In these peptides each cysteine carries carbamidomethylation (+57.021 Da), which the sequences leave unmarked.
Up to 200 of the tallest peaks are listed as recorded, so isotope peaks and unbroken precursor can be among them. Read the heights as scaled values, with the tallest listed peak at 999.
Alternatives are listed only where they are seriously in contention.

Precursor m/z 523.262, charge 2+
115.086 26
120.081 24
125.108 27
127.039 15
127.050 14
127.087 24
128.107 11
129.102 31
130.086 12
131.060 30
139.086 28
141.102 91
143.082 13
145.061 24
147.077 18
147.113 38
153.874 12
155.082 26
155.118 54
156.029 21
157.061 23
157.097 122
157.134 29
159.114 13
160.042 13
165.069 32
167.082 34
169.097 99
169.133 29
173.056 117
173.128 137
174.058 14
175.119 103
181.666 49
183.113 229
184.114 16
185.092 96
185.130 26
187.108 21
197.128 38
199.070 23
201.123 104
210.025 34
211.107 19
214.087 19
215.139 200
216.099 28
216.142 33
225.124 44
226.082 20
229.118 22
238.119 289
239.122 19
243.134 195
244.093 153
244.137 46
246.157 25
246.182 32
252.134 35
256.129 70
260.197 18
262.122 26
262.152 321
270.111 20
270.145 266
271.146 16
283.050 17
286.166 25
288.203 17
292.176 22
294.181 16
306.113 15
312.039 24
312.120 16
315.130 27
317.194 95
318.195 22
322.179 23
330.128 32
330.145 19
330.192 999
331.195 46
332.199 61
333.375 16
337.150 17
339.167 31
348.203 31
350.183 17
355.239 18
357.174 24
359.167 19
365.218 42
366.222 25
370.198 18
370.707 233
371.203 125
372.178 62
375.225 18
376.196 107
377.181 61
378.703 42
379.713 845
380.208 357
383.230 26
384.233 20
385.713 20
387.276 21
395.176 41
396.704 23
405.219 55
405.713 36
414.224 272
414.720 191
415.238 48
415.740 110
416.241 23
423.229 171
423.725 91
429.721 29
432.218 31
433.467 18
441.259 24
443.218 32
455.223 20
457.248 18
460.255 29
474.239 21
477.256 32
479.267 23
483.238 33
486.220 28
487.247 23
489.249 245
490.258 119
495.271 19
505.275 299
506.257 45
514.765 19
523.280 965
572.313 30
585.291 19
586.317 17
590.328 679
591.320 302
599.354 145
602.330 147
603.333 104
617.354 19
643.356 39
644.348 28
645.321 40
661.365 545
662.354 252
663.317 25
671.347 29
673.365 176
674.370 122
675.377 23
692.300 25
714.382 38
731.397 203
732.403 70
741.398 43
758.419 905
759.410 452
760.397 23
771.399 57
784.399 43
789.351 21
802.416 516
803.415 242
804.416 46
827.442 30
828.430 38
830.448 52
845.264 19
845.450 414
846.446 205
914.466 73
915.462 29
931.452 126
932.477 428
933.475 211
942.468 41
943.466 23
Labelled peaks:
- y1 +K, 147.113
- y2 +V, 246.182
- y3 +E, 375.225
- y7, 731.397
- b2 +DG, 173.056
- b3 +A, 244.093
- b4 +A, 315.130
- y1-H2O, 129.102
- y1-NH3, 130.086
- b3-H2O, 226.082
- a2, 145.061
- a3, 216.099
- b2 M+1, 174.058
- y7 M+1, 732.403
Candidates:
1. DGAAGADLEVK, very likely
Formula: C43H72N12O18 | Monoisotopic mass: 1044.5088 Da | Measured neutral mass: 1044.509 Da
Likely interfering peptide: IEEALGDAAR/2 at m/z 522.77, with y1 175.119, b2 243.134, y2 246.157, y3 317.194, b3 372.178, y4 432.218, y6 602.330, y7 673.365, y9 931.452

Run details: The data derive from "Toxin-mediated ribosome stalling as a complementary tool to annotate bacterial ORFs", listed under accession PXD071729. Taxon: Mycobacterium tuberculosis H37Rv. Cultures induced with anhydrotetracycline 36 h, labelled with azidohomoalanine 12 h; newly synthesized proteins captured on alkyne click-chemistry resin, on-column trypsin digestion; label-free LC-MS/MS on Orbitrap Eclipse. Protease: trypsin. The instrument used was Orbitrap Eclipse.